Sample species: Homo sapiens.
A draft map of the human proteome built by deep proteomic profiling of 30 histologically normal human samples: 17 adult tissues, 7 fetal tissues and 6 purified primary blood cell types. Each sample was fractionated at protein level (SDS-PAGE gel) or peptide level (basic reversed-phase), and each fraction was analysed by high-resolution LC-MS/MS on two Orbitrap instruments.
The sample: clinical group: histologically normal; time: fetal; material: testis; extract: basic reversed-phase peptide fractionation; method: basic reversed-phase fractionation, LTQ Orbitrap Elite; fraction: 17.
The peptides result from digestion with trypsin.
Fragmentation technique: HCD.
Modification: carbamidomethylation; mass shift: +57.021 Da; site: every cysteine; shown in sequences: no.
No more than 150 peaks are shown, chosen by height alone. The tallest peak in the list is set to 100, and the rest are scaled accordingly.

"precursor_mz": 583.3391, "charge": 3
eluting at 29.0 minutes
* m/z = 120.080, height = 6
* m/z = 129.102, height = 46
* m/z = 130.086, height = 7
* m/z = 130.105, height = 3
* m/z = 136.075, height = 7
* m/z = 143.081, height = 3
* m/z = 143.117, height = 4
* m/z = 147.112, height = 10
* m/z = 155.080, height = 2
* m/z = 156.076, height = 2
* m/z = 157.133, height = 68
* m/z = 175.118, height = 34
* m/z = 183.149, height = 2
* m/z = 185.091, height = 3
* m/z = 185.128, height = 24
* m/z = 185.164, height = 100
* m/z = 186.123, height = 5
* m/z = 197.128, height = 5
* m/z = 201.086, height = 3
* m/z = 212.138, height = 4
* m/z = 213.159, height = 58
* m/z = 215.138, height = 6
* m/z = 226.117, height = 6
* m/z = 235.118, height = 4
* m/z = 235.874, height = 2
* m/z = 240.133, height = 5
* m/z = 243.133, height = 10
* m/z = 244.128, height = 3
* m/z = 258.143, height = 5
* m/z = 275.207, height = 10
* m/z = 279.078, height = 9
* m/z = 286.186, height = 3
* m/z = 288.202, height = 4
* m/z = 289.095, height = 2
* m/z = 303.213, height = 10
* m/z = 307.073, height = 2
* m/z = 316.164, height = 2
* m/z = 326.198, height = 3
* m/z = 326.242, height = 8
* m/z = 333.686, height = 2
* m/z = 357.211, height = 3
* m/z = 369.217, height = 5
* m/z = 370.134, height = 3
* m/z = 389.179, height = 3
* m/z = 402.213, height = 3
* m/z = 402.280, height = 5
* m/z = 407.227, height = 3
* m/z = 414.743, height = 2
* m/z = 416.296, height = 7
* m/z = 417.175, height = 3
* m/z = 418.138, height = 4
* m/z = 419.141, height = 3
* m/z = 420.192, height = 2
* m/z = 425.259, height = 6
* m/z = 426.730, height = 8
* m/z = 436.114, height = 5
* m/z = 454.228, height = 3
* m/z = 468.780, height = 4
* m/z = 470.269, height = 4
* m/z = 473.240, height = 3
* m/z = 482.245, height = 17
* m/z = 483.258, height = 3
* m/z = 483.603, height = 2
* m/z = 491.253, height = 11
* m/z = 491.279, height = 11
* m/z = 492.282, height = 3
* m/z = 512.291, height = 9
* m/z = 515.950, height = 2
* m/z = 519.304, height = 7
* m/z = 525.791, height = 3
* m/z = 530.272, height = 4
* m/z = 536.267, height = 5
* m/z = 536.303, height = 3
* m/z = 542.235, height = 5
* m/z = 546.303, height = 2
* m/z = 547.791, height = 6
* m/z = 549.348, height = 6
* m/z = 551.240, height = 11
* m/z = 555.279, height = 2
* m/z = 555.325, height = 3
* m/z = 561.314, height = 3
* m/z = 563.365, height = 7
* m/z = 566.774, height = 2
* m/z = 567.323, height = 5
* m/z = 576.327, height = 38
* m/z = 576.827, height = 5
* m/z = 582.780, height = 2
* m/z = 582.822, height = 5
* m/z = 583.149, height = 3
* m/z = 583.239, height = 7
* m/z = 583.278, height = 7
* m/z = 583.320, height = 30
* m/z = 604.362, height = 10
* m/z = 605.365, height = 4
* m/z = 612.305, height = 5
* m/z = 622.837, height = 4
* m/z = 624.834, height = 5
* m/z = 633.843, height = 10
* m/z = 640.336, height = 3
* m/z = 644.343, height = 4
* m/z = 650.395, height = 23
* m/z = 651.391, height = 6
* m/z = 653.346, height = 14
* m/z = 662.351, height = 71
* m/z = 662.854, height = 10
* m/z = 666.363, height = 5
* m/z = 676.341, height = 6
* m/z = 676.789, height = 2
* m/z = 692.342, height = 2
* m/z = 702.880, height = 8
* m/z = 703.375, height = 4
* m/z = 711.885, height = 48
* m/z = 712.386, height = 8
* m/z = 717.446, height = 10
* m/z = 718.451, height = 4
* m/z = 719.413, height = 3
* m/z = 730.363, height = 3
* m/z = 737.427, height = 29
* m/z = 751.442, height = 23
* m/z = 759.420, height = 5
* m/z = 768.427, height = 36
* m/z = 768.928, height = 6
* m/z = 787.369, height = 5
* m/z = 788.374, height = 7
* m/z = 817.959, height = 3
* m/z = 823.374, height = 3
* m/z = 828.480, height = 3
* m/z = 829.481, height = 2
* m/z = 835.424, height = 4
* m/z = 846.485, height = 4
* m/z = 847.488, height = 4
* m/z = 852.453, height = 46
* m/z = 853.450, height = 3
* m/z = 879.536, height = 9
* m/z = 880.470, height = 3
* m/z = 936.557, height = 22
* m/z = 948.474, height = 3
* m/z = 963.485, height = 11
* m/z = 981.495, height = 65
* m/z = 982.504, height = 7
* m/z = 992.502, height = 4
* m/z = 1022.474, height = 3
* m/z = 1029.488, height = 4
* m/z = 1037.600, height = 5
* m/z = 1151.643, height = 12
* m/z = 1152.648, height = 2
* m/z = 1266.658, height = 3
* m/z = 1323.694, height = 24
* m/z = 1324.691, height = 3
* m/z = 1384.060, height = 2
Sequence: LVLVGDGGTGKTTFVKR (prob. 99%)
Formula: C78H134N22O23 | Error: -2.1 ppm | Share of listed intensity explained: 45% | From protein: GTP-binding nuclear protein Ran (RAN, P62826) | Protein's organism: Homo sapiens
Peak annotations: 175.118 is y1, 303.213 is y2, 402.280 is y3, 549.348 is y4, 650.395 is y5, 751.442 is y6, 879.536 is y7, 936.557 is y8, 468.780 is y8++, 1037.600 is y9, 519.304 is y9++, 1151.643 is y11, 576.327 is y11++, 633.843 is y12++, 1323.694 is y13, 662.351 is y13++, 711.885 is y14++, 768.427 is y15++, 817.959 is y16++, 213.159 is b2, 326.242 is b3, 286.186 is y2-NH3, 567.323 is y11-H2O++, 624.834 is y12-H2O++, 653.346 is y13-H2O++, 702.880 is y14-H2O++, 759.420 is y15-H2O++, 185.164 is a2, 186.123 is int. GK, 120.080 is immonium F, 576.827 is y11++ isotope, 662.854 is y13++ isotope, 712.386 is y14++ isotope, 768.928 is y15++ isotope, 1152.648 is y11 isotope, 1324.691 is y13 isotope